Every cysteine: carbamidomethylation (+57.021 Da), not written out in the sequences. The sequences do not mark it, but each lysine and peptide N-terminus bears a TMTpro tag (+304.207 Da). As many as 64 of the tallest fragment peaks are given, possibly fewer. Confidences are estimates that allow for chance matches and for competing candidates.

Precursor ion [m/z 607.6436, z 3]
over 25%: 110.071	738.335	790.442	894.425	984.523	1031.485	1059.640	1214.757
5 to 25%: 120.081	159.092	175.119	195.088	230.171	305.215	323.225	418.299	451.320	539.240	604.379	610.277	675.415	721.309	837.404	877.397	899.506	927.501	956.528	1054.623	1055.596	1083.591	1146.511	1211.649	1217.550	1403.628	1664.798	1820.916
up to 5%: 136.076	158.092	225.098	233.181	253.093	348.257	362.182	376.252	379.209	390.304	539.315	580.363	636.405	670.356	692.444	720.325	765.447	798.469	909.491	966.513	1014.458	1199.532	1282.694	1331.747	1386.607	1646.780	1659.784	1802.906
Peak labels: 175.119 (y1); 379.209 (y3); 539.240 (y4); 610.277 (y5); 738.335 (y6); 837.404 (y7); 894.425 (y8); 1031.485 (y9); 1146.511 (y10); 1217.550 (y11); 1403.628 (y12); 418.299 (b1); 604.379 (b2); 675.415 (b3); 790.442 (b4); 927.501 (b5); 984.523 (b6); 1083.591 (b7); 1211.649 (b8); 1282.694 (b9); 158.092 (y1-NH3); 362.182 (y3-NH3); 721.309 (y6-NH3); 877.397 (y8-NH3); 1014.458 (y9-NH3); 1199.532 (y11-H2O); 1386.607 (y12-NH3); 909.491 (b5-H2O); 966.513 (b6-H2O); 390.304 (a1); 899.506 (a5); 956.528 (a6); 1055.596 (a7); 1820.916 (parent); 195.088 (internal HG); 225.098 (internal DH-CO); 253.093 (internal DH); 110.071 (Imm-H); 120.081 (Imm-F); 159.092 (Imm-W); 305.215 (whole tag)
Sequence: LWADHGVQACFGR [0.99]
Chemical formula: C75[13C]7H122N22[15N]2O21S | Theoretical neutral mass: 1819.9113 Da | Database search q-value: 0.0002 | Protein match: Guanine nucleotide-binding protein G(i) subunit alpha-2 (Gnai2, P04897) | Location: 131-143 | Organism: Rattus norvegicus

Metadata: Organism of origin: Rattus norvegicus. Recorded for this sample: material: hippocampus; time: young adult (8 weeks old at start); tmt mix: ethanol gavage and water gavage rats; fraction: 13. The enzyme used for digestion was trypsin. Spectra were acquired on Q Exactive HF.